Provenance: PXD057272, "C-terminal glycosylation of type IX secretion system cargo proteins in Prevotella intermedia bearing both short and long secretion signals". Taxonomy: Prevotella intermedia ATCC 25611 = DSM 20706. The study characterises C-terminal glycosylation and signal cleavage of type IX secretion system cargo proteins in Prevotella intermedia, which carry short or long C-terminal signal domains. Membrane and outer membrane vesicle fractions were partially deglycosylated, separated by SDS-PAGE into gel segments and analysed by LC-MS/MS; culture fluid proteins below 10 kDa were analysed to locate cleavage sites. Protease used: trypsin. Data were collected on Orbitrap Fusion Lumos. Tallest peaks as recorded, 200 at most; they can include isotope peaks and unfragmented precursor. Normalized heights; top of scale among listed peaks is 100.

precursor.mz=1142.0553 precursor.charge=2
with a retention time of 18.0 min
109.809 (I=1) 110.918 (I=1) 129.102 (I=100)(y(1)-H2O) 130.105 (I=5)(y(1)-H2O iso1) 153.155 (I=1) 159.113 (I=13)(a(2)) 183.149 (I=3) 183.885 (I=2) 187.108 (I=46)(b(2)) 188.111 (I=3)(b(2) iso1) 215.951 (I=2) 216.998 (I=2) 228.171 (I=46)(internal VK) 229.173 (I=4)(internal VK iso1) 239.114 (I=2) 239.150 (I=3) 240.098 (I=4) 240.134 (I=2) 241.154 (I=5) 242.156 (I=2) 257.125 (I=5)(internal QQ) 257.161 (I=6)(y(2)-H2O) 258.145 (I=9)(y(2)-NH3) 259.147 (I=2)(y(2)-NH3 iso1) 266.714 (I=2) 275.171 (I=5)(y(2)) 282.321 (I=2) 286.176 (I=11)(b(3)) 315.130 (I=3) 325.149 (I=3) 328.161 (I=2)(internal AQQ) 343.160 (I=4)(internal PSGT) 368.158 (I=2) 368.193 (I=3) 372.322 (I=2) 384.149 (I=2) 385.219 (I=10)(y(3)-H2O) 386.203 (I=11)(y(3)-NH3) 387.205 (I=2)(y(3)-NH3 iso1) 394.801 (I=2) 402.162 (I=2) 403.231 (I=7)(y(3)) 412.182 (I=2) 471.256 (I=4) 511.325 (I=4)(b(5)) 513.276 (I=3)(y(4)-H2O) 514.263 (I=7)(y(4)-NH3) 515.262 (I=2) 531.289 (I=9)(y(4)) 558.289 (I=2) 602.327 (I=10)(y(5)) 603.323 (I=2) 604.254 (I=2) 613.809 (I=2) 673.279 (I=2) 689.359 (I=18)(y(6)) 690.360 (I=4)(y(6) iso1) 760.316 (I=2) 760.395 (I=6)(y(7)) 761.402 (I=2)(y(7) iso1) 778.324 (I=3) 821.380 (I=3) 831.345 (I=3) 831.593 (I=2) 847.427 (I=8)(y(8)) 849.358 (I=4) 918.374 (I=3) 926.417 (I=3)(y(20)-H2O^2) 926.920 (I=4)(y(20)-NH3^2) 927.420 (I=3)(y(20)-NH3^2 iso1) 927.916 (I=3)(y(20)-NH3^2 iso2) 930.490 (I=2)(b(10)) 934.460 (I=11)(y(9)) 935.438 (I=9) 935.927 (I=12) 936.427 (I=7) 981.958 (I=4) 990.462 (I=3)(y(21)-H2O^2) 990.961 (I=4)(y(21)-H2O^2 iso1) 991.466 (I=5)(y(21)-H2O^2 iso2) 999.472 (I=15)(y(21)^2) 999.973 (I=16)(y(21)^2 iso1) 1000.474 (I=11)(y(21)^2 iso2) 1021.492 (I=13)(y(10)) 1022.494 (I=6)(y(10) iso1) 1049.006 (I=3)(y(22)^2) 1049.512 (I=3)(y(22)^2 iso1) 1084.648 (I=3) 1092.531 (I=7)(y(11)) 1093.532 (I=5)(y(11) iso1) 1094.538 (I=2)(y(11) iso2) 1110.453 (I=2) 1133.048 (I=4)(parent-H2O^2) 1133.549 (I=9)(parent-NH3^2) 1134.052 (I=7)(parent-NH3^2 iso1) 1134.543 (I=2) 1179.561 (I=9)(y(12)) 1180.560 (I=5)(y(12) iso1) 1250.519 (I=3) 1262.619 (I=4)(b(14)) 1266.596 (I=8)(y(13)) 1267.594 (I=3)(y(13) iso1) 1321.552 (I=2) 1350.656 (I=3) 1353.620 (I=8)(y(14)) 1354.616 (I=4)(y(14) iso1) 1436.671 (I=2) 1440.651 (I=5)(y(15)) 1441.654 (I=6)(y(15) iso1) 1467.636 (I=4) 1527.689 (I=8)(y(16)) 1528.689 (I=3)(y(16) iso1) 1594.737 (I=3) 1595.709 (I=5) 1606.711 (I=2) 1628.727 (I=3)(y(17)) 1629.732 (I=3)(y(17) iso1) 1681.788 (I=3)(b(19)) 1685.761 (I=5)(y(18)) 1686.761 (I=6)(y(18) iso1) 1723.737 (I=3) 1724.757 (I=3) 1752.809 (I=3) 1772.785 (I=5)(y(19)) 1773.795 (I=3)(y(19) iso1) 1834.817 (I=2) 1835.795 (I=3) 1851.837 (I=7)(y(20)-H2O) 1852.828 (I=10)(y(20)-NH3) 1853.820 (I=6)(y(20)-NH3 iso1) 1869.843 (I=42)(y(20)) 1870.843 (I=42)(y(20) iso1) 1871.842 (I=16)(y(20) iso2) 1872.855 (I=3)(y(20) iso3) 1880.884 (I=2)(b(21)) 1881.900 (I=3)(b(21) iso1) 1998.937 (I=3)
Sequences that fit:
#1 SVVKPSGTSSSSSASSSASAQQQK	very high
PTMs: none | Calculated mass: 2282.0986 Da | Precursor error: -1.1 ppm | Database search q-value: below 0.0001 | Residues the ladder does not order: S1-V2, Q23-K24